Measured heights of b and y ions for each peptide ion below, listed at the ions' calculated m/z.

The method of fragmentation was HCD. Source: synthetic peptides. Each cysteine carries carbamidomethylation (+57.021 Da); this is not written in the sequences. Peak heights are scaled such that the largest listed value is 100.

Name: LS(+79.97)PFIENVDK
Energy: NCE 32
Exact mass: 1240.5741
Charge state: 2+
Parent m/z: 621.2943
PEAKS
147.113 → 20 y1
262.140 → 24 y2
281.090 → 27 b2
361.208 → 8 y3
475.251 → 29 y4
481.253 → 39 y8²⁺
604.294 → 64 y5
717.378 → 90 y6
864.446 → 100 y7
961.499 → 52 y8
1128.497 → 2 y9

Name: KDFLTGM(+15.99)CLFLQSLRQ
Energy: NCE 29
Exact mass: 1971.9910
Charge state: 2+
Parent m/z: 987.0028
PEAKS
147.076 → 100 y1
244.129 → 46 b2
303.178 → 27 y2
391.198 → 28 b3
503.294 → 63 y4
504.282 → 43 b4
605.329 → 24 b5
631.352 → 55 y5
744.436 → 50 y6
865.442 → 21 y14²⁺
891.505 → 54 y7
913.968 → 69 b15²⁺
922.955 → 16 y15²⁺
1004.589 → 25 y8
1082.501 → 11 b9
1164.619 → 34 y9
1229.569 → 14 b10
1368.676 → 40 y11
1469.724 → 25 y12
1470.712 → 20 b12

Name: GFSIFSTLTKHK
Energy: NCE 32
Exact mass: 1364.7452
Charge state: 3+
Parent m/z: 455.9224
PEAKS
147.113 → 25 y1
205.097 → 53 b2
284.172 → 56 y2
292.129 → 19 b3
313.703 → 3 y5²⁺
364.227 → 19 y6²⁺
407.743 → 28 y7²⁺
412.267 → 19 y3
481.277 → 100 y8²⁺
513.314 → 44 y4
537.819 → 16 y9²⁺
581.335 → 53 y10²⁺
626.398 → 34 y5
727.446 → 41 y6
814.478 → 94 y7
961.547 → 97 y8

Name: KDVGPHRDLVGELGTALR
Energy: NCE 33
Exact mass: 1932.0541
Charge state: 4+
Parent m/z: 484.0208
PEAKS
175.119 → 15 y1
230.648 → 5 y4²⁺
244.129 → 5 b2
259.158 → 1 y5²⁺
288.203 → 13 y2
302.491 → 4 b8³⁺
340.186 → 4 b9³⁺
343.198 → 4 b3
359.240 → 34 y3
373.209 → 2 b10³⁺
392.216 → 5 b11³⁺
400.219 → 2 b4
435.230 → 13 b12³⁺
453.233 → 16 b8²⁺
460.288 → 27 y4
472.925 → 1 b13³⁺
509.775 → 25 b9²⁺
517.309 → 100 y5
559.309 → 21 b10²⁺
587.820 → 34 b11²⁺
630.393 → 15 y6
634.331 → 1 b6
652.341 → 95 b12²⁺
708.883 → 5 b13²⁺
737.394 → 5 b14²⁺
759.436 → 1 y7
816.457 → 3 y8
905.459 → 2 b8

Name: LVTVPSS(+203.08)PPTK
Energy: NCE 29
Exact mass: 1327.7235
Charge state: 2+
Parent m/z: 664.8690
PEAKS
213.160 → 41 b2
314.207 → 44 b3
413.276 → 5 b4
442.266 → 21 y4
458.735 → 32 y7²⁺
508.269 → 2 y8²⁺
732.377 → 1 y5
819.409 → 2 y6
916.462 → 100 y7
1015.531 → 6 y8
1116.578 → 17 y9

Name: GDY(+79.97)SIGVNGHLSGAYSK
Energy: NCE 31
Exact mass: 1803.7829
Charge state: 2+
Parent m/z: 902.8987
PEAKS
147.113 → 52 y1
234.145 → 17 y2
397.208 → 12 y3
416.085 → 47 b3
503.117 → 43 b4
595.302 → 13 y12²⁺
612.299 → 44 y6
725.383 → 17 y7
919.463 → 28 y9
1033.506 → 65 y10
1132.575 → 12 y11
1189.596 → 100 y12
1302.680 → 11 y13

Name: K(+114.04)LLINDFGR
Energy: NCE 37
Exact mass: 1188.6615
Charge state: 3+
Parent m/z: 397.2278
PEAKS
175.119 → 88 y1
232.140 → 49 y2
356.229 → 31 b2
379.209 → 100 y3
469.313 → 60 b3
494.236 → 21 y4
608.279 → 48 y5
721.363 → 21 y6

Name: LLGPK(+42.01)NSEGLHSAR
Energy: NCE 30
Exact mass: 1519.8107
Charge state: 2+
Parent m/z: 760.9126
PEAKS
175.119 → 5 y1
227.175 → 6 b2
246.156 → 4 y2
284.197 → 3 b3
333.188 → 14 y3
470.247 → 12 y4
570.791 → 4 y10²⁺
619.318 → 51 y11²⁺
640.353 → 14 y6
647.829 → 100 y12²⁺
704.371 → 21 y13²⁺
769.395 → 8 y7
856.427 → 16 y8
970.470 → 29 y9
1140.576 → 8 y10
1188.637 → 1 b11
1237.628 → 7 y11
1294.650 → 22 y12

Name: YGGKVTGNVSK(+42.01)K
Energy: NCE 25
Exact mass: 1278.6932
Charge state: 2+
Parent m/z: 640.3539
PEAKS
147.113 → 17 y1
221.092 → 3 b2
278.114 → 2 b3
317.218 → 13 y2
404.250 → 26 y3
406.208 → 47 b4
501.801 → 10 y9²⁺
503.319 → 7 y4
505.277 → 62 b5
530.311 → 37 y10²⁺
558.822 → 31 y11²⁺
567.301 → 5 b11²⁺
606.325 → 24 b6
617.362 → 6 y5
663.346 → 2 b7
674.383 → 37 y6
775.431 → 100 y7
777.389 → 6 b8
874.499 → 81 y8
876.457 → 20 b9
963.489 → 12 b10
1059.616 → 3 y10
1116.637 → 2 y11
1133.595 → 19 b11

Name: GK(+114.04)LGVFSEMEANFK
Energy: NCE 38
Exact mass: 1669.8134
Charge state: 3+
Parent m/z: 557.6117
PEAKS
147.113 → 27 y1
240.134 → 3 y4²⁺
294.181 → 57 y2
300.167 → 23 b2
370.176 → 5 y6²⁺
408.224 → 52 y3
413.251 → 30 b3
470.272 → 15 b4
479.261 → 95 y4
569.341 → 69 b5
608.304 → 99 y5
716.409 → 21 b6
739.344 → 100 y6
803.441 → 8 b7
868.387 → 37 y7
932.484 → 7 b8
955.419 → 49 y8
1102.487 → 5 y9

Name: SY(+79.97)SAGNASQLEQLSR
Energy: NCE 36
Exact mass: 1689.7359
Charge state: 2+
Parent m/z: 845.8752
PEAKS
175.119 → 23 y1
262.151 → 30 y2
331.069 → 97 b2
375.235 → 21 y3
418.101 → 56 b3
489.138 → 6 b4
503.294 → 46 y4
546.160 → 3 b5
632.336 → 40 y5
660.203 → 3 b6
731.240 → 8 b7
745.420 → 47 y6
873.479 → 32 y7
960.511 → 100 y8
1031.548 → 61 y9
1145.591 → 32 y10
1202.612 → 78 y11
1273.650 → 29 y12
1360.682 → 35 y13

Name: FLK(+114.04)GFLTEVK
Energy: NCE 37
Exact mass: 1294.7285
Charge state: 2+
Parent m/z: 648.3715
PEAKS
147.113 → 37 y1
246.181 → 46 y2
261.160 → 14 b2
375.224 → 12 y3
476.271 → 38 y4
503.298 → 47 b3
518.295 → 11 y8²⁺
560.319 → 17 b4
574.837 → 5 y9²⁺
589.356 → 22 y5
707.388 → 5 b5
736.424 → 16 y6
793.445 → 100 y7
820.472 → 3 b6
921.519 → 11 b7
1035.583 → 41 y8
1050.562 → 2 b8
1148.667 → 4 y9

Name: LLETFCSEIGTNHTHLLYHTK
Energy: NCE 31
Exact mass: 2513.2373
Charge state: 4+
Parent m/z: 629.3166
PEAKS
147.113 → 17 y1
221.127 → 24 y5³⁺
227.175 → 56 b2
248.160 → 23 y2
356.218 → 3 b3
385.219 → 22 y3
457.266 → 13 b4
506.782 → 4 y8²⁺
548.283 → 23 y4
575.312 → 5 y9²⁺
632.333 → 16 y10²⁺
661.367 → 13 y5
682.857 → 11 y11²⁺
686.667 → 5 y17³⁺
711.368 → 100 y12²⁺
767.910 → 61 y13²⁺
774.451 → 5 y6
832.431 → 20 y14²⁺
875.947 → 62 y15²⁺
911.510 → 10 y7
955.963 → 41 y16²⁺
1012.557 → 11 y8
1029.497 → 14 y17²⁺
1080.021 → 6 y18²⁺